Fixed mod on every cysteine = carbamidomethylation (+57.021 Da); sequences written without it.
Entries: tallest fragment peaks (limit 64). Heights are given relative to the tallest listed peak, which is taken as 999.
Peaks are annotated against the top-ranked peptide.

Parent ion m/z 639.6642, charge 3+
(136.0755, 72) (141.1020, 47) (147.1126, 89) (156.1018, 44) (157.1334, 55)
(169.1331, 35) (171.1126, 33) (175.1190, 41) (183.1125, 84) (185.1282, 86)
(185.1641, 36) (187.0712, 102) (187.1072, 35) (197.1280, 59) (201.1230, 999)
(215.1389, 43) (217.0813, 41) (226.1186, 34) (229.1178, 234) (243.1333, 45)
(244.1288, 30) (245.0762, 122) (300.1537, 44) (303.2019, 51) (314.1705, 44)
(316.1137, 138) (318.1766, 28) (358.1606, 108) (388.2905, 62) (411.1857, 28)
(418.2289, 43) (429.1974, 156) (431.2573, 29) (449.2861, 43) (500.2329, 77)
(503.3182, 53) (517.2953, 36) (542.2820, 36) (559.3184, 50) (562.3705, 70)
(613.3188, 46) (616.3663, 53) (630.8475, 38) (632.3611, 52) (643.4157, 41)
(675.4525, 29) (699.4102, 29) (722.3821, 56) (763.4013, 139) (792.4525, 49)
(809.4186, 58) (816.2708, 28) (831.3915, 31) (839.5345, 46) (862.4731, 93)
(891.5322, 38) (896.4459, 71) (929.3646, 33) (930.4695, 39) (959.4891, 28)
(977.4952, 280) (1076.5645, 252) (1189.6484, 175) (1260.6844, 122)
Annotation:
147.1126,y1 +K
388.2905,y3 +KL
503.3182,y4 +D
632.3611,y5 +E
763.4013,y6 +M
862.4731,y7 +V
977.4952,y8 +D
1076.5645,y9 +V
1189.6484,y10 +L
1260.6844,y11 +A
630.8475,y11²⁺
809.4186,y14²⁺ +DEL
229.1178,b2 +DL
300.1537,b3 +A
959.4891,y8-H2O
201.1230,a2
157.1334,internal LA-CO
185.1282,internal LA
187.0712,internal AD
215.1389,internal EL-CO
217.0813,internal DE-CO
243.1333,internal EL
244.1288,internal DK
245.0762,internal DE
314.1705,internal ELA
316.1137,internal ADE
358.1606,internal DEL
429.1974,internal LADE
Peptide: DLADELALVDVMEDKLK - fairly confident, 90%
Chemical formula: C83H141N19O30S
Error: -5.5 ppm
Share of listed intensity explained: 70%
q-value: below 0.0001
From protein: L-lactate dehydrogenase A chain (Ldha, P06151)
Species: Mus musculus
Measured neutral mass: 1915.971 Da
Order not shown by the fragments: D1-L2, D4-L6, K15-L16

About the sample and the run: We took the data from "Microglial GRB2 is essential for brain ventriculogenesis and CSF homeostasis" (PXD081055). The sample is from Mus musculus. Sample conditions: material: whole brain; genotype: wild type (Grb2 fl/fl control). The protease here was trypsin. Precursors were fragmented using HCD; instrument: Q Exactive Plus.